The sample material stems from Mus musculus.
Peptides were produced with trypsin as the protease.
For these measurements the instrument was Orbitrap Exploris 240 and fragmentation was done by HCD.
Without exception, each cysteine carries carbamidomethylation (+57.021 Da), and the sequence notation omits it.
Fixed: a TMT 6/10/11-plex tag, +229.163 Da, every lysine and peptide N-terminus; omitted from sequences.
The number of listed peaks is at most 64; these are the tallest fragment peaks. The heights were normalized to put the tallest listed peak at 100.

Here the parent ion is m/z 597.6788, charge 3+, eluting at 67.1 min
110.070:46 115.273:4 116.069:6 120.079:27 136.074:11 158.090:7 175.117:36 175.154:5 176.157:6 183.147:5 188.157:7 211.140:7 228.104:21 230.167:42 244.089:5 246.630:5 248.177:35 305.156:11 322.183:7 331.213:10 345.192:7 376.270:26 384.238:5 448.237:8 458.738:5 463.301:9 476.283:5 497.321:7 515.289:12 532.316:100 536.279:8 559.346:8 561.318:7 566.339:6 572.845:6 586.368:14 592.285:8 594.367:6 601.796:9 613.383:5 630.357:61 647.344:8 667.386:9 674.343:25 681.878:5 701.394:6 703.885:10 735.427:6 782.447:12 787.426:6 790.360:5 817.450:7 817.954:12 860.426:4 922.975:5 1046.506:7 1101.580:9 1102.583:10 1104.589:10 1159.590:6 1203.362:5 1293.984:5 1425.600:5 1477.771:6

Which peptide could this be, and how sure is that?
TVEN(deam)IKDPLFR [98%]

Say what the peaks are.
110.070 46 n/a
115.273 4 n/a
116.069 6 n/a
120.079 27 imm(F)
136.074 11 n/a
158.090 7 y1-NH3
175.117 36 y1
175.154 5 n/a
176.157 6 n/a
183.147 5 PL-CO internal
188.157 7 n/a
211.140 7 PL internal
228.104 21 n/a
230.167 42 intact tag
244.089 5 n/a
246.630 5 n/a
248.177 35 n/a
305.156 11 y2-NH3
322.183 7 y2
331.213 10 b1
345.192 7 n/a
376.270 26 n/a
384.238 5 n/a
448.237 8 n/a
458.738 5 n/a
463.301 9 n/a
476.283 5 n/a
497.321 7 n/a
515.289 12 y4-NH3
532.316 100 y4
536.279 8 n/a
559.346 8 y7 2+
561.318 7 n/a
566.339 6 n/a
572.845 6 b6 2+
586.368 14 N(deam)IK internal
592.285 8 n/a
594.367 6 n/a
601.796 9 n/a
613.383 5 n/a
630.357 61 b7 2+
647.344 8 y5
667.386 9 n/a
674.343 25 b4
681.878 5 n/a
701.394 6 N(deam)IKD internal
703.885 10 n/a
735.427 6 b9 2+
782.447 12 n/a
787.426 6 b5
790.360 5 n/a
817.450 7 n/a
817.954 12 n/a
860.426 4 n/a
922.975 5 n/a
1046.506 7 n/a
1101.580 9 n/a
1102.583 10 n/a
1104.589 10 n/a
1159.590 6 n/a
1203.362 5 n/a
1293.984 5 n/a
1425.600 5 n/a
1477.771 6 n/a

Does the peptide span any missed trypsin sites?
1 found, after K6.